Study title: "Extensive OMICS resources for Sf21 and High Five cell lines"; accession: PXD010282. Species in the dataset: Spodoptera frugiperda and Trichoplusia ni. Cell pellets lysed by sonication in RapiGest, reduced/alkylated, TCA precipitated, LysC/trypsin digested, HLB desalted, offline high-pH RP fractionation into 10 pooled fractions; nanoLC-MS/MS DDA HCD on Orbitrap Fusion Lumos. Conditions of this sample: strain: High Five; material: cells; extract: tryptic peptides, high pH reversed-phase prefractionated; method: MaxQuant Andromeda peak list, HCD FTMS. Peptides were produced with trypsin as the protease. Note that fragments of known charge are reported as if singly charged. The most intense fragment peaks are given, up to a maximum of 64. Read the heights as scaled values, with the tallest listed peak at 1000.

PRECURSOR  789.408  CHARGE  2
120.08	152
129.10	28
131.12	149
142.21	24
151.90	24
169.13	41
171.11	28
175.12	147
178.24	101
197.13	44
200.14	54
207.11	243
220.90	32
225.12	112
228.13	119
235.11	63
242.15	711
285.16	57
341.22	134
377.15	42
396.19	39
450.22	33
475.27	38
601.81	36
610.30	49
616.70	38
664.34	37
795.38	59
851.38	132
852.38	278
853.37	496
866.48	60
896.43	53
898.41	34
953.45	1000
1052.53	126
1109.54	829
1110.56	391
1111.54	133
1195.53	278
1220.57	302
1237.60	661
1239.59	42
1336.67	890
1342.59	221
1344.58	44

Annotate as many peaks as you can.
imm F 120.08; y1 175.12; internal QV-CO 200.14; b2-NH3 225.12; internal QV 228.13; b2 242.15; internal VQG 285.16; b3 341.22; y11-H2O++ 610.30; y5 664.34; y6 795.38; y7 896.43; y8 953.45; y9 1052.53; y10 1109.54; y11-NH3 1220.57; y11 1237.60; y12 1336.67

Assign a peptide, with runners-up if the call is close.
LQVQGVGTMNEVFR
Match confidence: confident
Other possibilities: nothing close